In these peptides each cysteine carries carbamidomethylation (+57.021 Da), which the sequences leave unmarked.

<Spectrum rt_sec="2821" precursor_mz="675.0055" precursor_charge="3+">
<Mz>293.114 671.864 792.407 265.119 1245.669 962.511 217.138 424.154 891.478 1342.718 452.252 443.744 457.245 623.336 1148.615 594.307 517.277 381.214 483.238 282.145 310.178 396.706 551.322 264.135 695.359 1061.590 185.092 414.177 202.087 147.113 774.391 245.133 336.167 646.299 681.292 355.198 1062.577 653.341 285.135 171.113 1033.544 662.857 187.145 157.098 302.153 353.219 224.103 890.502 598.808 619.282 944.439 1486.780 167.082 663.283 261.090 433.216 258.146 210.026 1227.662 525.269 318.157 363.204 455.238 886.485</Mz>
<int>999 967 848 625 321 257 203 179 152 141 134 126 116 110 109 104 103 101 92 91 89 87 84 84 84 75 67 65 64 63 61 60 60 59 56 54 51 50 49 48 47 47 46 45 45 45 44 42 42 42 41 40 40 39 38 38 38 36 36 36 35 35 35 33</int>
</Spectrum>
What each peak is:
147.113: y1 +K
310.178: y2 +Y
457.245: y3 +F
594.307: y4 +H
695.359: y5 +T
792.407: y6 +P
396.706: y6²⁺
891.478: y7 +V
962.511: y8 +A
1061.590: y9 +V
1148.615: y10 +S
1245.669: y11 +P
623.336: y11²⁺
1342.718: y12 +P
671.864: y12²⁺
1486.780: y14 +GS
293.114: b2 +YE
424.154: b3 +M
681.292: b6 +IGS
774.391: y6-H2O
1227.662: y11-H2O
662.857: y12-H2O²⁺
663.283: b6-H2O
265.119: a2
157.098: int SP-CO
167.082: int SP-H2O
171.113: int IG
185.092: int SP
217.138: int MI-CO
245.133: int MI
258.146: int IGS
261.090: int EM
264.135: int SPP-H2O
282.145: int SPP
285.135: int HF
302.153: int MIG
318.157: int PTH-H2O
336.167: int PTH
355.198: int IGSP
381.214: int PPSV
452.252: int PPSVA
483.238: int PTHF
551.322: int PPSVAV
646.299: int PTHFY
Ranked matches:
1. YEMIGSPPSVAVPTHFYK [0.99]
Modified residues: none
Share of listed intensity explained: 87%
Bonds covered: 15 of 17
Protein's organism: Gibberella zeae
Residues the ladder does not order: Y1-E2, G5-S6

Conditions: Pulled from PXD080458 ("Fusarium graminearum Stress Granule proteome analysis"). Sample origin: Fusarium graminearum. Conditions of this sample: extract: stress granule-enriched fraction. The protease here was trypsin. Acquired on Q Exactive.